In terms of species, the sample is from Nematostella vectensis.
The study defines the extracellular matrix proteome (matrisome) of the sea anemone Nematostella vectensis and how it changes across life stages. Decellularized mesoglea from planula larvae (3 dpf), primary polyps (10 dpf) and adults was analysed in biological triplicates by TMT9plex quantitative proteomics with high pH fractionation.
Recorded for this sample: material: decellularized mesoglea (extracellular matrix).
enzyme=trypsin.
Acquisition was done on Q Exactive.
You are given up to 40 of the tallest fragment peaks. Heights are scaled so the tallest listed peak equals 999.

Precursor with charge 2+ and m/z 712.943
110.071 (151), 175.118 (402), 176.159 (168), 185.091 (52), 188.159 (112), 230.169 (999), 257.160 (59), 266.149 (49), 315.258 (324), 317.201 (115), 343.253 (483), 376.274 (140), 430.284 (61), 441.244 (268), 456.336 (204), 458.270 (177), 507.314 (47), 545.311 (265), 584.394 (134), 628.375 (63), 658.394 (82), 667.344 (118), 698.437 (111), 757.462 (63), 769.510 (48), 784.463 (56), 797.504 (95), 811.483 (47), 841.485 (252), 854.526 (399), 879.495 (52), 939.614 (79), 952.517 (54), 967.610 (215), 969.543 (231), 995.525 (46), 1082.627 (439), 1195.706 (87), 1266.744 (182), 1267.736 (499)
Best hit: (tmt)-ILQGGVGIPSVR
Confidence: high, 99%
Other contenders: none in contention
Matched intensity: 69%
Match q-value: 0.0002
Neutral mass: 1423.871 Da
Ions assigned:
175.12 y1
185.09 int. PS
230.17 whole tag
257.16 y2-NH3
315.26 a1
343.25 b1
441.24 y4-NH3
456.34 b2
458.27 y4
584.39 b3
628.38 y6
698.44 b5
769.51 a6
784.46 y8
797.50 b6
841.49 y9
854.53 b7
939.61 a8
952.52 y10-NH3
967.61 b8
969.54 y10
1082.63 y11